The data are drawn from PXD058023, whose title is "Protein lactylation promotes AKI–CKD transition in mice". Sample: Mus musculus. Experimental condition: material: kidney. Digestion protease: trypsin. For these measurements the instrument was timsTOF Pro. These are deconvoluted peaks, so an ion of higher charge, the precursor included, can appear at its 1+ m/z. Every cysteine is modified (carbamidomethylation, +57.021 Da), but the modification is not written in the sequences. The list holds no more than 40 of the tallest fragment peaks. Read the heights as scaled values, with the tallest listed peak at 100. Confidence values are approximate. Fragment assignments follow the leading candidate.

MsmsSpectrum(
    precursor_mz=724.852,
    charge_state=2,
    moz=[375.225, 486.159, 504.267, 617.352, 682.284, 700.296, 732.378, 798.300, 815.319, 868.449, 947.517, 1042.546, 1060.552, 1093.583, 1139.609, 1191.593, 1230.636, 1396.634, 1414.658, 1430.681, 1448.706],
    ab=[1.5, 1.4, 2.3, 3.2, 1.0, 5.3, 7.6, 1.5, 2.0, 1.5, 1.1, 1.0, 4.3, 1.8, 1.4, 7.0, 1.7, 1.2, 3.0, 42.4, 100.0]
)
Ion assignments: y3 +EVK 375.225, y4 +E 504.267, y5 +L 617.352, y6 +D 732.378, y8 +NK(hib) 1060.552, y9 +M 1191.593, y8-H2O 1042.546, b5-NH3 700.296, b6-NH3 815.319
Proposed sequence: QEMNK(hib)DLEEVK (confidence 0.90)
PTMs: hydroxyisobutyrylation on K5
Calculated monoisotopic mass: 1447.6865 Da
Explained intensity: 18%
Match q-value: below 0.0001
Source protein: Apolipoprotein A-I (Apoa1, Q00623)
Location: 107-117
Observed mass: 1447.689 Da